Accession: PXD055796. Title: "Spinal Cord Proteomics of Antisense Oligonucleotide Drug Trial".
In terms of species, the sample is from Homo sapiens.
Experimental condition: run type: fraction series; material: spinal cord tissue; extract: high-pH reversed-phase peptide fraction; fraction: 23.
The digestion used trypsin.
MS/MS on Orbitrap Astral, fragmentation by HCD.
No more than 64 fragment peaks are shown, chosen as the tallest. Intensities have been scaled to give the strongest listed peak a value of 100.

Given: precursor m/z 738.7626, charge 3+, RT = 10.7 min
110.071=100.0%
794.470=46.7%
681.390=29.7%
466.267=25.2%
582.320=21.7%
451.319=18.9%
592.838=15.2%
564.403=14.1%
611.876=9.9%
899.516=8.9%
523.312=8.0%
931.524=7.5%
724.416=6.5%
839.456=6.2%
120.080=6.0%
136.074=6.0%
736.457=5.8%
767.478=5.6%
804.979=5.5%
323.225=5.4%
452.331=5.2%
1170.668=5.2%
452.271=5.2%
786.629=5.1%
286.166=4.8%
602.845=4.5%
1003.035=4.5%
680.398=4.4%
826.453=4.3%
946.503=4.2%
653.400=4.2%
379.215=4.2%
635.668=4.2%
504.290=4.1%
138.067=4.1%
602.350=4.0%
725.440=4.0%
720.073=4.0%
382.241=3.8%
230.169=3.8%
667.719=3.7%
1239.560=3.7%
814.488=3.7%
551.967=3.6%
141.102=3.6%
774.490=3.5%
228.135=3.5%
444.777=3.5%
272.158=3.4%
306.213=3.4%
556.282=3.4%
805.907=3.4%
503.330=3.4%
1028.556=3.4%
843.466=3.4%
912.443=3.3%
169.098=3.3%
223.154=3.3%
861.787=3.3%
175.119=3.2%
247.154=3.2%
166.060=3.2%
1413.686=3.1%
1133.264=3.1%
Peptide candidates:
1) (+304.21)-GGYVLHIGTIYGDLK(+304.21) | secure
Mods: a TMTpro tag on the N-terminus and a TMTpro tag on K15; Elemental formula: C91[13C]14H166N20[15N]4O27; Monoisotopic mass: 2213.2705 Da; Precursor error: -2.1 ppm; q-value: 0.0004; Order not fixed by the main ion series: G1-Y3, G8-I10, G12-D13
Peak assignments:
110.071=100.0% "imm H"
794.470=46.7% "b(5)"
681.390=29.7% "b(4)"
466.267=25.2% "b(6)++"
582.320=21.7% "b(3)"
451.319=18.9% "y(1)"
592.838=15.2% "b(9)-H2O++"
564.403=14.1% "y(2)"
611.876=9.9% "unknown"
899.516=8.9% "y(5)"
523.312=8.0% "unknown"
931.524=7.5% "b(6)"
724.416=6.5% "unknown"
839.456=6.2% "unknown"
120.080=6.0% "unknown"
136.074=6.0% "imm Y"
736.457=5.8% "y(4)"
767.478=5.6% "unknown"
804.979=5.5% "unknown"
323.225=5.4% "unknown"
452.331=5.2% "unknown"
1170.668=5.2% "y(8)"
452.271=5.2% "unknown"
786.629=5.1% "unknown"
286.166=4.8% "unknown"
602.845=4.5% "unknown"
1003.035=4.5% "unknown"
680.398=4.4% "unknown"
826.453=4.3% "unknown"
946.503=4.2% "unknown"
653.400=4.2% "unknown"
379.215=4.2% "unknown"
635.668=4.2% "unknown"
504.290=4.1% "unknown"
138.067=4.1% "unknown"
602.350=4.0% "unknown"
725.440=4.0% "unknown"
720.073=4.0% "unknown"
382.241=3.8% "unknown"
230.169=3.8% "unknown"
667.719=3.7% "unknown"
1239.560=3.7% "unknown"
814.488=3.7% "unknown"
551.967=3.6% "unknown"
141.102=3.6% "unknown"
774.490=3.5% "unknown"
228.135=3.5% "unknown"
444.777=3.5% "unknown"
272.158=3.4% "internal IGT"
306.213=3.4% "unknown"
556.282=3.4% "unknown"
805.907=3.4% "unknown"
503.330=3.4% "unknown"
1028.556=3.4% "unknown"
843.466=3.4% "unknown"
912.443=3.3% "unknown"
169.098=3.3% "unknown"
223.154=3.3% "unknown"
861.787=3.3% "unknown"
175.119=3.2% "unknown"
247.154=3.2% "unknown"
166.060=3.2% "unknown"
1413.686=3.1% "unknown"
1133.264=3.1% "unknown"